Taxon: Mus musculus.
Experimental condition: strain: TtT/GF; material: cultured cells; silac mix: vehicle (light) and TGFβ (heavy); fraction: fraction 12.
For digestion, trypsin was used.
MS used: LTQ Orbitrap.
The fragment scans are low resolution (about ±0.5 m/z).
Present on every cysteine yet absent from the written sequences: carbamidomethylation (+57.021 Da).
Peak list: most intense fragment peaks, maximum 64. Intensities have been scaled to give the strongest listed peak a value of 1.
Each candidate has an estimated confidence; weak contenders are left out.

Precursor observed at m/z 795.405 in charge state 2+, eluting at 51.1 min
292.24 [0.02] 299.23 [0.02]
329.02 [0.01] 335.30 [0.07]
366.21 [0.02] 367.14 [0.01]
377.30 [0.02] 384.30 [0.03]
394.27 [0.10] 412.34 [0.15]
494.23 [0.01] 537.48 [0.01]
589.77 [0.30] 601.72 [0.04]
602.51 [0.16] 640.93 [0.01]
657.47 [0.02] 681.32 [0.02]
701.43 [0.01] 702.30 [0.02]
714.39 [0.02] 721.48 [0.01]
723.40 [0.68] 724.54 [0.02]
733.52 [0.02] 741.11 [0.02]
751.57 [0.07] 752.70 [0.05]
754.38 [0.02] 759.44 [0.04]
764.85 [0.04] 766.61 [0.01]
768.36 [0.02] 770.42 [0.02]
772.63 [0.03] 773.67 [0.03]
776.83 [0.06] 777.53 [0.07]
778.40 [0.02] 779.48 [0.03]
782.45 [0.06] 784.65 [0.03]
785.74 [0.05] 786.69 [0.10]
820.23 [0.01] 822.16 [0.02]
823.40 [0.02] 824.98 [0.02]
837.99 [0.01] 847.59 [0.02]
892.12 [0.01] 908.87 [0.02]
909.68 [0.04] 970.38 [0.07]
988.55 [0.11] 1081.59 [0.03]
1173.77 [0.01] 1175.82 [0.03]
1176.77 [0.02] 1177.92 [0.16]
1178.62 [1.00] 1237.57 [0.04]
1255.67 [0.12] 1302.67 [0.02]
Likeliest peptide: GSPGIPGDSGYPGLPGR[+6.0201] (confidence 0.99)
Mods: a heavy SILAC label on R17 | Elemental formula: C63[13C]6H106N20O23 | Theoretical neutral mass: 1588.7941 Da | Matched intensity: 67% | Bond coverage: 6 of 16 | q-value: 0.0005 | Protein match: Collagen alpha-1(IV) chain (Col4a1, P02463) | Location: 299-315 | Protein's organism: Mus musculus | Observed mass: 1588.795 Da | Stretches of unproven order: G1-S2, P3-I5, G7-D8, S9-Y11, P12-L14, P15-R17
Marked peaks:
mz,ion
335.30,y3 +PGR[+6.0201]
602.51,y6 +PGL
909.68,y9 +SGY
1081.59,y11 +GD
1178.62,y12 +P
589.77,y12(2+)
723.40,y15(2+) +PGI
412.34,b5
681.32,b8 +PGD
988.55,b11 +SGY
1255.67,b14 +PGL
394.27,b5-18
384.30,a5
786.69,prec-18(2+)